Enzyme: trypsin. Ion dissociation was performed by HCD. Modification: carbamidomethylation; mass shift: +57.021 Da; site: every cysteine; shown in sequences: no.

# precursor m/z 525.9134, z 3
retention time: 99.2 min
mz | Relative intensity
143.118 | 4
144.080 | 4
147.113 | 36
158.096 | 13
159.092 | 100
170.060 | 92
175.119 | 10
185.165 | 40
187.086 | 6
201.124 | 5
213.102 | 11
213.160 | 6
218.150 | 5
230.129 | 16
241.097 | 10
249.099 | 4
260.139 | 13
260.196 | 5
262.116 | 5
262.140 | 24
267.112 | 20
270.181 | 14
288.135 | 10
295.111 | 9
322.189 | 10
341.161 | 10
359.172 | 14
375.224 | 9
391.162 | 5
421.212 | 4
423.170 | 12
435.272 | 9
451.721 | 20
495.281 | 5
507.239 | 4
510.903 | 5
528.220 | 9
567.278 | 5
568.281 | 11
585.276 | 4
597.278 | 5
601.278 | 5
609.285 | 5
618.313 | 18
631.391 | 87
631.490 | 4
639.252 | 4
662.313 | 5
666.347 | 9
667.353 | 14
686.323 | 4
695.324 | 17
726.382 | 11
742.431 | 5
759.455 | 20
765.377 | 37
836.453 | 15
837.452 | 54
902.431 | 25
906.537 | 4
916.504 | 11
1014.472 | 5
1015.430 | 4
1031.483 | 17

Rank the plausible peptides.
WATWEHFNELDK (near certain, 99%)

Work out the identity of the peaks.
159.09 immonium W | 765.38 y6 | 147.11 y1 | 902.43 y7 | 262.14 y2 | 451.72 y7(2+) | 618.31 y5 | 1031.48 y8 | 695.32 y11(2+) | 230.13 a2 | 359.17 b3 | 341.16 b3-H2O | 528.22 b8-NH3(2+) | 375.22 y3 | 601.28 y5-NH3 | 391.16 FNE internal | 609.29 y9(2+) | 507.24 y8-H2O(2+) | 686.32 y11-H2O(2+)

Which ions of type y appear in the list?
y1, y2, y3, y5, y6, y7, y8, y9 and y11.